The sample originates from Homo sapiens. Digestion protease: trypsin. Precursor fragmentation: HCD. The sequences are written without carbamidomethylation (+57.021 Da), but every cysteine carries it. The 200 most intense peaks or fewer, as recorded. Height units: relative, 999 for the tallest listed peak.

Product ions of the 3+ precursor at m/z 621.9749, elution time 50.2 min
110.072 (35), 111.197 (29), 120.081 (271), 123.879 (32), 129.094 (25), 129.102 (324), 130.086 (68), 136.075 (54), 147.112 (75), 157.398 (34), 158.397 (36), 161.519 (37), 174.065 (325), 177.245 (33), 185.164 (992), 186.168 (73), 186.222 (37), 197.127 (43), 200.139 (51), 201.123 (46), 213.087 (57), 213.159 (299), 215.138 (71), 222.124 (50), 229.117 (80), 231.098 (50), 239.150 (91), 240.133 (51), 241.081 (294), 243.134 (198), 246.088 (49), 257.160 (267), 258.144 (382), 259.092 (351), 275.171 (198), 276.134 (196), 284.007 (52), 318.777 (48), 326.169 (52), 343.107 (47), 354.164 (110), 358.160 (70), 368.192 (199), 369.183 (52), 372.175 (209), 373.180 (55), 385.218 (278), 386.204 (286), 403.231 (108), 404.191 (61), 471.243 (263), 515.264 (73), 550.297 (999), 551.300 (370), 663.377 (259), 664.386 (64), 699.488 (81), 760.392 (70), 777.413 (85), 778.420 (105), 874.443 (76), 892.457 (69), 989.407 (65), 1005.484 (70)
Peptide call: LVEEIEQMN(deam)NLFQQK
Reliability: likely
Also possible: LVEEIEQ(deam)MNNLFQQK (unlikely); LVEEIEQMNN(deam)LFQQK (unlikely)
The peaks do not settle the modification site.
From protein: Apoptosis-stimulating of p53 protein 2 (TP53BP2, Q13625)
Protein's organism: Homo sapiens
Neutral mass: 1862.903 Da
Fragment annotation under the best match: 120.081 F immonium | 129.102 y1-H2O | 130.086 y1-NH3 | 147.112 y1 | 185.164 a2 | 186.168 a2 iso1 | 201.123 VE-CO internal | 213.159 b2 | 215.138 EI-CO internal | 229.117 VE internal | 231.098 EE-CO internal | 241.081 EE-H2O internal | 243.134 EI internal | 257.160 y2-H2O | 258.144 y2-NH3 | 259.092 EE internal | 275.171 y2 | 276.134 FQ internal | 354.164 EEI-H2O internal | 358.160 VEE internal | 372.175 EEI internal | 373.180 EEI internal iso1 | 385.218 y3-H2O | 386.204 y3-NH3 | 403.231 y3 | 404.191 FQQ internal | 471.243 b4 | 550.297 y4 | 551.300 y4 iso1 | 663.377 y5 | 664.386 y5 iso1 | 760.392 y6-NH3 | 777.413 y6 | 892.457 y7